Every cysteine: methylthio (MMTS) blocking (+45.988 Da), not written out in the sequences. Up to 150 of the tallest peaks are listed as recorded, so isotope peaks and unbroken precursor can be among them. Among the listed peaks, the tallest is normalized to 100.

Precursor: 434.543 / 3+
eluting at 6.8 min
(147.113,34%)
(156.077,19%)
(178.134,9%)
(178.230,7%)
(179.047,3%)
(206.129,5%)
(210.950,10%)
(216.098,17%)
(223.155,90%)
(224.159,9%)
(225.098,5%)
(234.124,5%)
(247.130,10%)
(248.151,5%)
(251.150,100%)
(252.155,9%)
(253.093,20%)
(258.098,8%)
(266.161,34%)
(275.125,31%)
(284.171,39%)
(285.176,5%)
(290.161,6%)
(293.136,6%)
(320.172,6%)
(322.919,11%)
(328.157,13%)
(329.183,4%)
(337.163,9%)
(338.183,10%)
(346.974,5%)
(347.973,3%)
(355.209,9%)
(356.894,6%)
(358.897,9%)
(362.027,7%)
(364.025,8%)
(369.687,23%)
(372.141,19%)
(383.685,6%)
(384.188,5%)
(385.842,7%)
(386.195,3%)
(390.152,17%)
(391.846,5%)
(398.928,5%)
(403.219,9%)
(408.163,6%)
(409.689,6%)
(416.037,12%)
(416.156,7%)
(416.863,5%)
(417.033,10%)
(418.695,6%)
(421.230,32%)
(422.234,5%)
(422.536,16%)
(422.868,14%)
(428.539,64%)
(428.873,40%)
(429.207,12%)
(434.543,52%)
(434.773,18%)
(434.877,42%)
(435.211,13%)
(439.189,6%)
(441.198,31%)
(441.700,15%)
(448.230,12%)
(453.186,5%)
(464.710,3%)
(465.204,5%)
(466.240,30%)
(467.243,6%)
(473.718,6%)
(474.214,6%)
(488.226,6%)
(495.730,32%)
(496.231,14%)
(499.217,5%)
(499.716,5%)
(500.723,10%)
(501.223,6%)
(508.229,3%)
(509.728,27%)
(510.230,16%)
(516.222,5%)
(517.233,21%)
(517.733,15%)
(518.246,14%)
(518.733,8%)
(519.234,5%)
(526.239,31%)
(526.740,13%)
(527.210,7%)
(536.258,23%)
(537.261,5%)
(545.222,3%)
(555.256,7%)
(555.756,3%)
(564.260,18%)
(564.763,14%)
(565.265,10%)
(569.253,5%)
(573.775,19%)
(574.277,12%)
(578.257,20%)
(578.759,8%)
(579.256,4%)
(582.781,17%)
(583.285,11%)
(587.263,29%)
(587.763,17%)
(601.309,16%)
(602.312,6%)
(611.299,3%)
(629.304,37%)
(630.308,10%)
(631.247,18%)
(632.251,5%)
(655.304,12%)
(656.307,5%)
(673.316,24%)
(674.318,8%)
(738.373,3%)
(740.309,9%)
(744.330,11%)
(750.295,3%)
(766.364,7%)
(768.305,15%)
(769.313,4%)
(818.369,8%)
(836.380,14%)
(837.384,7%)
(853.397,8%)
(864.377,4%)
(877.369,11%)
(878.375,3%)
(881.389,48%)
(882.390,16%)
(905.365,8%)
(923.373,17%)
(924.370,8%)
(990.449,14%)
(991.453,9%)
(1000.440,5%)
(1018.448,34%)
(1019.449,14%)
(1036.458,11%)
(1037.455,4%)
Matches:
- HLSQYHDHHK (confident)
Mods: none; Chemical formula: C57H80N20O16; Cleavages seen: 9 of 9; Source protein: Chromodomain-helicase-DNA-binding protein 1 (Chd1, P40201); Location: 1550-1559; Precursor neutral mass: 1300.607 Da; Order not fixed by the main ion series: none
Fragment assignments: 147.113 = y1, 216.098 = int(SQ), 223.155 = a2, 224.159 = a2 isotope, 225.098 = int(HD-CO), 247.130 = int(HH-CO), 251.150 = b2, 252.155 = b2 isotope, 253.093 = int(HD), 266.161 = y2-H2O, 275.125 = int(HH), 284.171 = y2, 285.176 = y2 isotope, 320.172 = b3-H2O, 328.157 = y5-H2O(2+), 329.183 = int(LSQ), 337.163 = y5(2+), 338.183 = b3, 383.685 = b6(2+), 384.188 = b6(2+) isotope, 390.152 = int(HDH), 403.219 = y3-H2O, 409.689 = y6-H2O(2+), 416.156 = int(YHD), 418.695 = y6(2+), 421.230 = y3, 422.234 = y3 isotope, 428.539 = p-H2O(3+), 428.873 = p-H2O(3+) isotope, 429.207 = p-H2O(3+) 2nd isotope, 434.543 = p(3+), 434.877 = p(3+) isotope, 435.211 = p(3+) 2nd isotope, 441.198 = b7(2+), 441.700 = b7(2+) isotope, 448.230 = b4-H2O, 466.240 = b4, 467.243 = b4 isotope, 473.718 = y7-H2O(2+), 500.723 = b8-H2O(2+), 501.223 = b8-H2O(2+) isotope, 509.728 = b8(2+), 510.230 = b8(2+) isotope, 516.222 = int(SQYH), 517.233 = y8-H2O(2+), 517.733 = y8-H2O(2+) isotope, 518.246 = y4-H2O, 526.239 = y8(2+), 526.740 = y8(2+) isotope, 527.210 = int(HDHH), 536.258 = y4, 537.261 = y4 isotope, 569.253 = b9-H2O(2+), 573.775 = y9-H2O(2+), 574.277 = y9-H2O(2+) isotope, 578.257 = b9(2+), 578.759 = b9(2+) isotope, 579.256 = b9(2+) 2nd isotope, 582.781 = y9(2+), 583.285 = y9(2+) isotope, 601.309 = a5, 602.312 = a5 isotope, 611.299 = b5-H2O, 629.304 = b5, 630.308 = b5 isotope, 655.304 = y5-H2O, 656.307 = y5-H2O isotope, 673.316 = y5, 674.318 = y5 isotope, 738.373 = a6, 766.364 = b6, 818.369 = y6-H2O, 836.380 = y6, 837.384 = y6 isotope, 853.397 = a7, 881.389 = b7, 882.390 = b7 isotope, 990.449 = a8, 991.453 = a8 isotope, 1000.440 = b8-H2O, 1018.448 = b8, 1019.449 = b8 isotope

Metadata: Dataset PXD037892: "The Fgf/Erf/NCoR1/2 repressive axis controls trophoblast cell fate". The sample derives from Mus musculus. Sample details: strain: TSGFP trophoblast stem cell line; material: trophoblast stem cells; genotype: Tbl1x-3xFlag overexpression; treatment: PD0325901; dose: 3 µM; extract: anti-FLAG co-immunoprecipitation of nuclear extract, on-bead digest; method: Orbitrap Fusion Lumos. Protein cleavage by trypsin. Spectra were acquired by HCD fragmentation.